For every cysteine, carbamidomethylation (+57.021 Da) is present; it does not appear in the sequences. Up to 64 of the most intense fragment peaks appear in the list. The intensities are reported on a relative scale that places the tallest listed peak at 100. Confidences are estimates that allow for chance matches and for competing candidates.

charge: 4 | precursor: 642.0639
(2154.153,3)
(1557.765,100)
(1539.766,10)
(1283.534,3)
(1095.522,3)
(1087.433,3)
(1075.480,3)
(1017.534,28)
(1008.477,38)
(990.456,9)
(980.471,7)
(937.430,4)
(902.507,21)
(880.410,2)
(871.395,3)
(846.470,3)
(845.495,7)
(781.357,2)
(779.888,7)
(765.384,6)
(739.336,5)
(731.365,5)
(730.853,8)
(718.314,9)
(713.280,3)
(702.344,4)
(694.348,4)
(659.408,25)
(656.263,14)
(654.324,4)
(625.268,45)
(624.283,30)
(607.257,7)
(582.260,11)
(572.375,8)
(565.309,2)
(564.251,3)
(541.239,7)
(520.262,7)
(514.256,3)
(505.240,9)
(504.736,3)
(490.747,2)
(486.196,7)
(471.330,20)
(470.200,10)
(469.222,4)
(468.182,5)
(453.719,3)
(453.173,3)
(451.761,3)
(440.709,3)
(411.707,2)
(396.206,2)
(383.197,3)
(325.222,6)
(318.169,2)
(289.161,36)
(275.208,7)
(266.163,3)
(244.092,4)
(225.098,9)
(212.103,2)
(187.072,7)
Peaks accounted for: 275.208 y2 +KK | 471.330 y4 +PV | 572.375 y5 +T | 659.408 y6 +S | 845.495 y7 +W | 902.507 y8 +G | 451.761 y8++ | 1017.534 y9 +N(deam) | 702.344 y14++ | 730.853 y15++ +G | 1557.765 y16 +P | 266.163 b2 +HK | 565.309 b5 +ELG | 694.348 b6 +E | 765.384 b7 +A | 383.197 b7++ | 880.410 b8 +D | 440.709 b8++ | 937.430 b9 +G | 469.222 b9++ | 1008.477 b10 +A | 504.736 b10++ | 739.336 b16++ | 1539.766 y16-H2O | 990.456 b10-H2O | 980.471 a10 | 187.072 int(GE) | 212.103 int(PGG) | 244.092 int(ADG) | 325.222 int(PVK) | 470.200 int(PGGSGN)
Peptide call: HKELGEADGAPGGSGNAN(deam)GWSTPVKK
How sure: 0.99
Elemental formula: C109H169N33O39
Calculated mass: 2564.2255 Da
Backbone bonds with an ion: 17 of 25
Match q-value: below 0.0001
Protein match: FAD/NAD(P)-binding domain-containing protein (SMACR_08516, A0A8S8ZU78)
Protein positions: 397-422
Measured neutral mass: 2564.226 Da
Stretches of unproven order: H1-K2, E3-G5, G13-N16, P23-V24

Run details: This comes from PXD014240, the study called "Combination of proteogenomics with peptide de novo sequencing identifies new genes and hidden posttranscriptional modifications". Sample: Sordaria macrospora. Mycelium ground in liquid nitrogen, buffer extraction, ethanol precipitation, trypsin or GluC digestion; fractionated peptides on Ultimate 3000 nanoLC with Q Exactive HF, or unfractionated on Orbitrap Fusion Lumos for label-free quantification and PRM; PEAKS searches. Sample details: strain: R19027 (wild type); genotype: wild type; genome: PRJNA391581; material: mycelium; time: 7 days; medium: BMM liquid medium; method: trypsin digestion, pH 8. The protease here was trypsin.